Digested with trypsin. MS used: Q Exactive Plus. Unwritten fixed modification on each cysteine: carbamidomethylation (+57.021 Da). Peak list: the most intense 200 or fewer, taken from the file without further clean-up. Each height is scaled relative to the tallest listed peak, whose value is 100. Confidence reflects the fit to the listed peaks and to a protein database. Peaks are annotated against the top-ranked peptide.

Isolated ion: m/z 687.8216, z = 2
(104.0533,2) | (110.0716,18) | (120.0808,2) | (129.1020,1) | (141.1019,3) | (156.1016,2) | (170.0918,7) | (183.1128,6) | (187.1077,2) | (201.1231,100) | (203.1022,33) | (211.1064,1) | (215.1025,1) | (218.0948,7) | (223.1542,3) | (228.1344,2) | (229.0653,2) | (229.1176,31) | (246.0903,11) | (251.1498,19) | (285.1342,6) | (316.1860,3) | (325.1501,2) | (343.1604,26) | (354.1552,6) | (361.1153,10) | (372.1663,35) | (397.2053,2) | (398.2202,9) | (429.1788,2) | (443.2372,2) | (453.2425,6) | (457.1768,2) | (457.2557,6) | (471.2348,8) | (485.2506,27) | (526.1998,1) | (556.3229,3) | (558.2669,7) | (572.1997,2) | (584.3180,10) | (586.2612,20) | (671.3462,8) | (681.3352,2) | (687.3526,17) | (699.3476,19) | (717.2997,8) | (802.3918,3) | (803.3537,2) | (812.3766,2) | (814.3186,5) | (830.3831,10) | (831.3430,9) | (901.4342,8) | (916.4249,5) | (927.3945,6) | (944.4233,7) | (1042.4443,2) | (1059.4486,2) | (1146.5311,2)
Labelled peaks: 203.1022 y2, 316.1860 y3, 453.2425 y4, 901.4342 y8, 1146.5311 y10, 229.1176 b2, 343.1604 b3, 1059.4486 b9, 211.1064 b2-18, 325.1501 b3-18, 457.1768 b4-17, 572.1997 b5-17, 201.1231 a2, 187.1077 int(VS), 215.1025 int(DV), 218.0948 int(NM-28), 223.1542 int(HL-28), 228.1344 int(LN), 246.0903 int(NM), 251.1498 int(HL), 285.1342 int(FH), 354.1552 int(SFH-18), 361.1153 int(NMD), 372.1663 int(SFH), 398.2202 int(FHL), 471.2348 int(VSFH), 485.2506 int(SFHL), 104.0533 imm. M, 110.0716 imm. H, 120.0808 imm. F
Interpretation: DLNMDVSFHLPS, probability 0.99
Calculated monoisotopic mass: 1373.6286 Da
Error: +0.1 ppm
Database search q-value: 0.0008
Termini: one end was not made by the enzyme
Stretches of unproven order: D1-L2, D5-F8, P11-S12